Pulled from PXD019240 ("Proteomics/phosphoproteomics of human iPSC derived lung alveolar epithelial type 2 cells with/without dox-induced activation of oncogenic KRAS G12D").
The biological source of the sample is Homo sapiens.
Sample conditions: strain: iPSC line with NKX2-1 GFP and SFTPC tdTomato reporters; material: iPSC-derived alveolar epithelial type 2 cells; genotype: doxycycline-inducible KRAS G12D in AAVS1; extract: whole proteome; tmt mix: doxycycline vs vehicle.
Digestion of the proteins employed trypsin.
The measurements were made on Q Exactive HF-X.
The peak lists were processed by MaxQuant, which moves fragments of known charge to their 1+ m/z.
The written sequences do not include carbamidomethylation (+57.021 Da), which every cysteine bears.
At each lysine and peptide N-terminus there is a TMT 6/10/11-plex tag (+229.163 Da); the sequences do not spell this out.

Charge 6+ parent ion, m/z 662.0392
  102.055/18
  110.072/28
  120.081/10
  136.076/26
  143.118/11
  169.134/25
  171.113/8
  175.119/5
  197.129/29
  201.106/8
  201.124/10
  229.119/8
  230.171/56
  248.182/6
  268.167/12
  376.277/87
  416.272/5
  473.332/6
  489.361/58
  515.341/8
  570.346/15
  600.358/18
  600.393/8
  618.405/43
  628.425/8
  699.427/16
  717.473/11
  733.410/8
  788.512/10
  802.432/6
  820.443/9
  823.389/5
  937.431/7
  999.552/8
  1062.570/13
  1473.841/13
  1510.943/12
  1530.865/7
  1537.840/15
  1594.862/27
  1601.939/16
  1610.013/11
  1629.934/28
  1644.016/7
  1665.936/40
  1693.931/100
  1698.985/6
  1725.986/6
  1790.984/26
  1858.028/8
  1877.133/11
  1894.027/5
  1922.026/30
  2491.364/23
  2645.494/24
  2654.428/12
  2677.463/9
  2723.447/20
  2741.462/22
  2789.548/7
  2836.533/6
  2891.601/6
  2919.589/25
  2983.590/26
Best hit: SVVLM[Oxidation]SHLGRPDGVPMPDKYSLEPVAVELK, confident
Formula: C170[13C]12H299N40[15N]3O50S2 | Mass error: -0.4 ppm | Matched intensity: 82% | Bond coverage: 18 of 29 | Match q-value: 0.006 | Source protein: Phosphoglycerate kinase 1 (PGK1, P00558) | Residues: 57-86
Marked peaks: 376.277 = y1, 489.361 = y2, 618.405 = y3, 717.473 = y4, 788.512 = y5, 416.272 = b2, 515.341 = b3, 628.425 = b4, 999.552 = b7, 1537.840 = b12, 1594.862 = b13, 1693.931 = b14, 1790.984 = b15, 1922.026 = b16, 2491.364 = b19, 2654.428 = b20, 2741.462 = b21, 2983.590 = b23, 600.393 = y3-H2O, 1473.841 = b12-CH4SO, 1530.865 = b13-CH4SO, 1629.934 = b14-CH4SO, 1858.028 = b16-CH4SO, 2677.463 = b21-CH4SO, 2723.447 = b21-H2O, 2836.533 = b22-H2O, 2919.589 = b23-CH4SO, 1665.936 = a14, 1894.027 = a16, 143.118 = internal-LG-CO, 169.134 = internal-VP-CO, 171.113 = internal-LG, 197.129 = internal-VP, 201.124 = internal-SL, 229.119 = internal-VE, 268.167 = internal-PVA, 570.346 = internal-PDK, 733.410 = internal-PDKY, 820.443 = internal-PDKYS, 102.055 = imm E, 110.072 = imm H, 136.076 = imm Y, 230.171 = whole tag